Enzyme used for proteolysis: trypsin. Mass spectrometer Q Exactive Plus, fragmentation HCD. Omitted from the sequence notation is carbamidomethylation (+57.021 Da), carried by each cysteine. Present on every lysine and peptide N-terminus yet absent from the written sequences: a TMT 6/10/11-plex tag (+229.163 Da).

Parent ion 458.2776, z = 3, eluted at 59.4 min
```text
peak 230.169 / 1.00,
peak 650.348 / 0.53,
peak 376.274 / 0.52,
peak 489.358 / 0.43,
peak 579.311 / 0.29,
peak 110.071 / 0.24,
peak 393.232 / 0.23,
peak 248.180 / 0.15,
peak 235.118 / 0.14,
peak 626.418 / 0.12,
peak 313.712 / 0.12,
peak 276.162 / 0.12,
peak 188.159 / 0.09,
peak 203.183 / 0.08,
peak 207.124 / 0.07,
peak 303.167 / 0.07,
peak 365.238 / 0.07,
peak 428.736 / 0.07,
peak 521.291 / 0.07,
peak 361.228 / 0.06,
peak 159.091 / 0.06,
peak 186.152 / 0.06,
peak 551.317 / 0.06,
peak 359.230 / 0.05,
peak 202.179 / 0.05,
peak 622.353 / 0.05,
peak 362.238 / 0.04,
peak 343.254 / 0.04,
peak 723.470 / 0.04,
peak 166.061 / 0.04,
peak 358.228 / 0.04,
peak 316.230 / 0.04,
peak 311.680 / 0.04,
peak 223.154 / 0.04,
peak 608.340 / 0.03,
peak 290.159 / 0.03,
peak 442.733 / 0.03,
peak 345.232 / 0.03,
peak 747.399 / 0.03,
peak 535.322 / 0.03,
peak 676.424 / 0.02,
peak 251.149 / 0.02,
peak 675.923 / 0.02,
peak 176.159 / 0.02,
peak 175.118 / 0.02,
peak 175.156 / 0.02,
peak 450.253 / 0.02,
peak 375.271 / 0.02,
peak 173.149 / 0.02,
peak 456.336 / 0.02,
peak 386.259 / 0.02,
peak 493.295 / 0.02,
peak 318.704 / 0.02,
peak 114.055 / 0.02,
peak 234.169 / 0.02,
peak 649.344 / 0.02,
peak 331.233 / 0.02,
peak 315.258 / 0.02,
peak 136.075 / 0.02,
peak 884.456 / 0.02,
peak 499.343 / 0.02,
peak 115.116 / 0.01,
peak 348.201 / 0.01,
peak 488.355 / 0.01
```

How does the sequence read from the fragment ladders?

The uncharged mass of the precursor at m/z 458.2776 (3+) is 1371.811 Da.

y ions read from the C-terminal end; the starting point is water plus a proton (19.018):
y1 376.274: +357.256 = K(+229.16)
y2 489.358: +113.084 = L/I
y3 626.418: +137.060 = H
y4 723.470: +97.052 = P
Final y -> MH+: 649.35 = residues left unassigned

The b ladder begins at 1.007 (a proton) and is read from the N-terminus:
b1 393.232: +392.225 = Y with the terminal +229.16
b2 579.311: +186.079 = W
b3 650.348: +71.037 = A
b4 747.399: +97.051 = P
b5 884.456: +137.057 = H
End of the b ladder to MH+ - H2O: 470.35 = a mass that would fit K(+229.16) + L/I

The spectrum is assigned to YWAPHIK, calculated mass 1371.807 Da. These steps cannot tell L from I.

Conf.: 0.90
What each peak is: 376.274 -> y1, 489.358 -> y2, 626.418 -> y3, 313.712 -> y3²⁺, 723.470 -> y4, 362.238 -> y4²⁺, 393.232 -> b1, 579.311 -> b2, 650.348 -> b3, 747.399 -> b4, 884.456 -> b5, 442.733 -> b5²⁺, 365.238 -> a1, 551.317 -> a2, 622.353 -> a3, 207.124 -> internal PH-CO, 223.154 -> internal HI-CO, 235.118 -> internal PH, 251.149 -> internal HI, 348.201 -> internal PHI, 110.071 -> H immonium, 136.075 -> Y immonium, 159.091 -> W immonium, 230.169 -> whole tag